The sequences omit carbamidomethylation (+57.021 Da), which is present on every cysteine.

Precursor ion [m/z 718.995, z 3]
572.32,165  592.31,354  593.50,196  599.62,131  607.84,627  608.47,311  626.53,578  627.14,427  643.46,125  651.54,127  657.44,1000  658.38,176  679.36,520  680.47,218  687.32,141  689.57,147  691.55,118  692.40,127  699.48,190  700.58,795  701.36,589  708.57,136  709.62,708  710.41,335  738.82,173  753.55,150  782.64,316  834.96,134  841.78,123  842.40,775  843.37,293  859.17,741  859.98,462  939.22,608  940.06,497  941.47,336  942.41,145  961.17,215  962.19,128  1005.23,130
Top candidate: AYVNVHSGEWAVYSGWDSK (confident)
PTMs: none; Molecular formula: C99H135N25O30; Calculated monoisotopic mass: 2153.9807 Da; Bond coverage: 7 of 18; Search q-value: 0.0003; Protein's organism: Chlamydomonas reinhardtii; Observed mass: 2153.963 Da; Residues whose order the peaks leave open: A1-Y2, V3-W10, G15-S18
Marked peaks: 572.32 [b10²⁺], 592.31 [y5], 607.84 [b11²⁺], 657.44 [b12²⁺], 679.36 [y6], 680.47 [y6+i], 738.82 [b13²⁺], 782.64 [b14²⁺], 842.40 [y7], 843.37 [y7+i], 941.47 [y8], 942.41 [y8+i], 961.17 [y17²⁺], 1005.23 [b18²⁺]

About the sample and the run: Origin (species): Chlamydomonas reinhardtii. Conditions of this sample: run type: fraction series; strain: UTEX 2337 (cell wall-less); material: whole cells; extract: nuclear extract (CelLytic PN kit); method: size exclusion fractionation (BioSep-SEC-s4000), Orbitrap Fusion; fraction: 34. Enzyme used for proteolysis: trypsin. The fragment scans are low resolution (about ±0.5 m/z).